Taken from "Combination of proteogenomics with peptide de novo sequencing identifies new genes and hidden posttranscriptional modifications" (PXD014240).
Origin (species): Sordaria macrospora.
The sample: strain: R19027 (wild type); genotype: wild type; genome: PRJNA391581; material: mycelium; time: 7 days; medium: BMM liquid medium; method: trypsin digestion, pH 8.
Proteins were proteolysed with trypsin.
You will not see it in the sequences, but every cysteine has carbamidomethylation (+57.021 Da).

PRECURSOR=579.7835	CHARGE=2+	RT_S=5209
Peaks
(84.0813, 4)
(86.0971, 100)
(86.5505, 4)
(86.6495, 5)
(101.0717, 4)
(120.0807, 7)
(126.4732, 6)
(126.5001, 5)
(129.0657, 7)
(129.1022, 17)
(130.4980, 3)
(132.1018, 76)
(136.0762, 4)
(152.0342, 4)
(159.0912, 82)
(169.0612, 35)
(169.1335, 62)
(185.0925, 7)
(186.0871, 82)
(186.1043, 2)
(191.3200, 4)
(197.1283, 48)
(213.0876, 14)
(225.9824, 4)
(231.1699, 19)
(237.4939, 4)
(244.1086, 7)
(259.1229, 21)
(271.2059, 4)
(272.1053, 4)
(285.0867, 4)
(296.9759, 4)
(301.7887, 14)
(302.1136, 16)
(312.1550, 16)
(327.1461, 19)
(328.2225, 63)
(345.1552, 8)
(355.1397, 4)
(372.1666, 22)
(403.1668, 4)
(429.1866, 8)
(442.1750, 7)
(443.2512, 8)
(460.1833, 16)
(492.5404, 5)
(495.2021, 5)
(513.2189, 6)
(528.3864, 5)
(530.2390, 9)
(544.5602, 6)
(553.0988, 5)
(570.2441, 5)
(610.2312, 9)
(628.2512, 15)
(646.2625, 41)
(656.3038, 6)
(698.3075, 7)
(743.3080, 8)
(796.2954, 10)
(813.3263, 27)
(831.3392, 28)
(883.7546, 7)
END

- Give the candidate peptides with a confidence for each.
  GQWGTWDPVL (prob. 99%)

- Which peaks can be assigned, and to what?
  86.10  Imm-L/I
101.07  Imm-Q
132.10  y1
159.09  Imm-W
169.06  b2-NH3
169.13  int PV-CO
185.09  int DP-CO
186.09  b2
197.13  int PV
213.09  int DP
231.17  y2
244.11  int WG
302.11  int WD
312.16  int DPV
327.15  int WGT-H2O
328.22  y3
345.16  int WGT
355.14  b3-NH3
372.17  b3
429.19  b4
443.25  y4
460.18  int GTWD
530.24  b5
698.31  b6-H2O
813.33  b7-H2O
831.34  b7

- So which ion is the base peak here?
  Ion: Imm-L/I. m/z: 86.0971. Corresponds to the immonium ion of leucine or isoleucine.